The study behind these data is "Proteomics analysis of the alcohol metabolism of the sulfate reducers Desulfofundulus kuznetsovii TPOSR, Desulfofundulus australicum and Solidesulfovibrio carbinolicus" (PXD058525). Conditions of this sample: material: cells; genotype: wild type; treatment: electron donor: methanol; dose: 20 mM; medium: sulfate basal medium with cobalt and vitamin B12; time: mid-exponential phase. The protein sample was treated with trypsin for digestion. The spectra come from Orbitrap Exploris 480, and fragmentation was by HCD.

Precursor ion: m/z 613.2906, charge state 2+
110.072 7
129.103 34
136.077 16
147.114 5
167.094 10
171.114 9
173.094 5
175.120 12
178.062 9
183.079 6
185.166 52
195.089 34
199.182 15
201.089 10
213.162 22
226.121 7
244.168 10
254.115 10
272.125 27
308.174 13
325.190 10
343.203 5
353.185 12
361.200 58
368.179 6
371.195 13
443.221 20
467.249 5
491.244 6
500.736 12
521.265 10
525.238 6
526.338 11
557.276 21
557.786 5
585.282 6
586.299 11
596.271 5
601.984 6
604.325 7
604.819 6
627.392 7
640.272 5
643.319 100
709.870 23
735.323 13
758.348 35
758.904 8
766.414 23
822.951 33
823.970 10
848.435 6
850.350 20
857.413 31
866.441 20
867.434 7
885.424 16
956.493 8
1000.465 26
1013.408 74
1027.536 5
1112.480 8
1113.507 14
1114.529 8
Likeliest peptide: IVYDDEEGGTK 0.90
Modifications: none; Chemical formula: C52H80N12O22; Calculated monoisotopic mass: 1224.5510 Da; Backbone bonds with an ion: 6 of 10; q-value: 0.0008; Residues the ladder does not order: D5-E6, E7-T10
Fragment assignments:
147.114  y1
850.350  y8
1013.408  y9
1112.480  y10
213.162  b2
491.244  b4
735.323  b6
129.103  y1-H2O
185.166  a2
136.077  immonium Y